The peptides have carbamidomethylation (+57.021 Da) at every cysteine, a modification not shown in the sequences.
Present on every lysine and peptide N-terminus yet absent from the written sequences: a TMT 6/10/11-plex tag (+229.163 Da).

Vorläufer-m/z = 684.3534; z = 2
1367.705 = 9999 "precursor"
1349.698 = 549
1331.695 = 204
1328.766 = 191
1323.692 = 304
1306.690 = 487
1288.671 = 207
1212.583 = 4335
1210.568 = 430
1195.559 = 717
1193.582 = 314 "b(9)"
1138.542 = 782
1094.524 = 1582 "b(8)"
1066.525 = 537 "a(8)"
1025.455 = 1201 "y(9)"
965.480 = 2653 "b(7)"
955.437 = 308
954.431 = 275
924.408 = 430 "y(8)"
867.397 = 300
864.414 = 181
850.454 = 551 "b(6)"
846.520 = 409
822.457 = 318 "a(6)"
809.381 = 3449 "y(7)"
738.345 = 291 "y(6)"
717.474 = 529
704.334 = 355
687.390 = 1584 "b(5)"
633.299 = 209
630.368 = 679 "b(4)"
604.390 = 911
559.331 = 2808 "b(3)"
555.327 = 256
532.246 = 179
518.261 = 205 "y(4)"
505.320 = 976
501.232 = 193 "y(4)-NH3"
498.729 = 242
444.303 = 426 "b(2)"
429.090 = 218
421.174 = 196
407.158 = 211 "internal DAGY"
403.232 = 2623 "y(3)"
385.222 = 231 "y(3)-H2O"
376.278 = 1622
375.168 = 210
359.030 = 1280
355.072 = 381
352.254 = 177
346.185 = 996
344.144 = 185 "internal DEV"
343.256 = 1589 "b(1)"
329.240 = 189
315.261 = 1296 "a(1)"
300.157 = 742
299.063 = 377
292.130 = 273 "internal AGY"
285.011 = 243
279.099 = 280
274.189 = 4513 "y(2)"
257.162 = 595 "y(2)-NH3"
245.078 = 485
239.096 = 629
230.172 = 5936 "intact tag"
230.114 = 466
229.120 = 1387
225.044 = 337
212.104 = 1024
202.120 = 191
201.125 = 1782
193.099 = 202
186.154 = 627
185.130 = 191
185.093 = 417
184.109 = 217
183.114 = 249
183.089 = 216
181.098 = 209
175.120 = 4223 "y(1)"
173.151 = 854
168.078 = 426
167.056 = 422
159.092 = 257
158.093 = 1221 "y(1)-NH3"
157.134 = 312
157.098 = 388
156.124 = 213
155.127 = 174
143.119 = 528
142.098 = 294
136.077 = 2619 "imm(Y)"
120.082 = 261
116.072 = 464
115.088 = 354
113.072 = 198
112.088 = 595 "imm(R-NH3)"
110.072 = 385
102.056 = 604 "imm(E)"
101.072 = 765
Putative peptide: LTDAGYDEVR
How sure: almost certain
Modified residues: only the fixed ones
Elemental formula: C56[13C]4H95N14[15N]O21
Precursor error: -0.7 ppm
Bonds covered: 9 of 9
Protein match: Threonine--tRNA ligase (thrS, Q0KBZ3)
Location: 284-293
Taxon: Cupriavidus necator
Observed mass: 1366.692 Da
Residues whose order the peaks leave open: none

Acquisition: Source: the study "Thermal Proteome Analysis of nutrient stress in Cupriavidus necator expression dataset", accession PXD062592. Source organism: Cupriavidus necator H16. Conditions of this sample: strain: H16; material: cells. Proteolysis was carried out with trypsin. Instrument for these spectra: Q Exactive. Peaks come from MaxQuant's processed lists, in which most multiply charged fragments are given as 1+.